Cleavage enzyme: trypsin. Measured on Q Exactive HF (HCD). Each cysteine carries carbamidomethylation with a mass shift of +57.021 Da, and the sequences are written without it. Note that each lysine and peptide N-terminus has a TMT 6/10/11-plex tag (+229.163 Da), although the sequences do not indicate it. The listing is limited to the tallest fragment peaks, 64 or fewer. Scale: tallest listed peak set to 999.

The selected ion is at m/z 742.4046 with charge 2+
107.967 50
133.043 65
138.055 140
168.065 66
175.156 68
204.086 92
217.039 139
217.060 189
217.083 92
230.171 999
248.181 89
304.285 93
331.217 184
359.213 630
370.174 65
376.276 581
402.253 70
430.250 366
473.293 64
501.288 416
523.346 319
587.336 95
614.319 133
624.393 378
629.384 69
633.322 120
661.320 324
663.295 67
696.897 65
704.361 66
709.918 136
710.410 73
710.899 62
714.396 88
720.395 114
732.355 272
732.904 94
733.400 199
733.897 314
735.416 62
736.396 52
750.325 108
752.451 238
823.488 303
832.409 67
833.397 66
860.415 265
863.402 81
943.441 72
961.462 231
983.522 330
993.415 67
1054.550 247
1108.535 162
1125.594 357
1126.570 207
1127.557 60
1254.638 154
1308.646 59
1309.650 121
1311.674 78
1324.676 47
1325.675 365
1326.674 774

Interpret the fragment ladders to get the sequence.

Converting the precursor at m/z 742.4046 (2+) to neutral mass gives 1482.795 Da.

y fragments, read from the C-terminus, starting with one water and one proton (19.018):
y1 376.276: +357.258 = K(+229.16)
y2 523.346: +147.070 = F
y3 624.393: +101.047 = T
y4 752.451: +128.058 = Q
y5 823.488: +71.037 = A
y6 983.522: +160.034 = C(+57.02)
y7 1054.550: +71.028 = A
y8 1125.594: +71.044 = A
Whole peptide (MH+) minus the last y ion: 358.21 = E with the terminal +229.16

b ions: N-terminus first, starting mass one proton (1.007):
b1 359.213: +358.206 = E with the terminal +229.16
b2 430.250: +71.037 = A
b3 501.288: +71.038 = A
b4 661.320: +160.032 = C(+57.02)
b5 732.355: +71.035 = A
b6 860.415: +128.060 = Q
b7 961.462: +101.047 = T
b8 1108.535: +147.073 = F
Delta mass, final b ion to full peptide (MH+ minus water): 357.26 = K(+229.16)

The matched sequence, EAACAQTFK, has a theoretical mass of 1482.791 Da.

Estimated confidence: firm
Fragment ions: 376.276 -> y1, 523.346 -> y2, 624.393 -> y3, 752.451 -> y4, 823.488 -> y5, 983.522 -> y6, 1054.550 -> y7, 1125.594 -> y8, 359.213 -> b1, 430.250 -> b2, 501.288 -> b3, 661.320 -> b4, 732.355 -> b5, 860.415 -> b6, 961.462 -> b7, 1108.535 -> b8, 331.217 -> a1, 402.253 -> a2, 473.293 -> a3, 633.322 -> a4, 704.361 -> a5, 733.400 -> prec-H2O^2+, 733.897 -> prec-NH3^2+, 133.043 -> Imm-C(cam), 230.171 -> tag ion